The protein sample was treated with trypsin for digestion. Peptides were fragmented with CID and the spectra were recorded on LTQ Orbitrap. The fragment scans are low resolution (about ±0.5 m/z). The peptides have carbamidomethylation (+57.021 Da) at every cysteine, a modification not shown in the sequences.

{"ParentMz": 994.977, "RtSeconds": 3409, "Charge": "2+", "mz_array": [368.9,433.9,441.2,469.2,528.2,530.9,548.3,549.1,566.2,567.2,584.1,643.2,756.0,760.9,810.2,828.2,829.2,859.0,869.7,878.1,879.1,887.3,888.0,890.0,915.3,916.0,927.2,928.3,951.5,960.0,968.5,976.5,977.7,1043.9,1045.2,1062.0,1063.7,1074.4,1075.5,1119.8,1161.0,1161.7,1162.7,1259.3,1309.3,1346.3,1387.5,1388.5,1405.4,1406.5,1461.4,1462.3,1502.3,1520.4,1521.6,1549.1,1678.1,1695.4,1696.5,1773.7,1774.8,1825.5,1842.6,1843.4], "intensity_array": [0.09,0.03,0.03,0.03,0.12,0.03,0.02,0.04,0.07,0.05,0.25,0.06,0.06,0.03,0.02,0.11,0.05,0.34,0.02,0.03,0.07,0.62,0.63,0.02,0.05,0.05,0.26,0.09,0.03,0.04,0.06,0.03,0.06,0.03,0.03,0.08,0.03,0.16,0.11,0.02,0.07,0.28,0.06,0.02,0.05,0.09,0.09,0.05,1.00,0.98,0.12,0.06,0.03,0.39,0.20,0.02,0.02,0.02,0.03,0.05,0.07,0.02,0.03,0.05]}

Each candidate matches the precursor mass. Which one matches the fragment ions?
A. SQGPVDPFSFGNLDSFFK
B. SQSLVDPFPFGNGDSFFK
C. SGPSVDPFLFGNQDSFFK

Choose A, SQGPVDPFSFGNLDSFFK. Ion types: b and y; matched: 26 for A, 11 for B and 9 for C.

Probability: 99%
Peak labels: 1405.4 = y12; 1406.5 = y12 isotope; 887.3 = y16^2+; 1520.4 = y13; 859.0 = y15^2+; 1161.7 = y10; 927.2 = y8; 584.1 = b6; 1521.6 = y13 isotope; 1074.4 = y9; 1461.4 = b14; 528.2 = y4; 828.2 = b8; 1075.5 = y9 isotope; 1387.5 = y12-H2O; 1346.3 = b13; 928.3 = y8 isotope; 566.2 = b6-H2O; 1774.8 = y16 isotope; 1462.3 = b14 isotope; 1162.7 = y10 isotope; 643.2 = y5; 1773.7 = y16; 915.3 = b9; 829.2 = b8 isotope; 951.5 = y17^2+; 1045.2 = b10-NH3; 1842.6 = b17; 1696.5 = b16 isotope; 469.2 = b5; 760.9 = y13^2+; 1695.4 = b16; 1825.5 = b17-NH3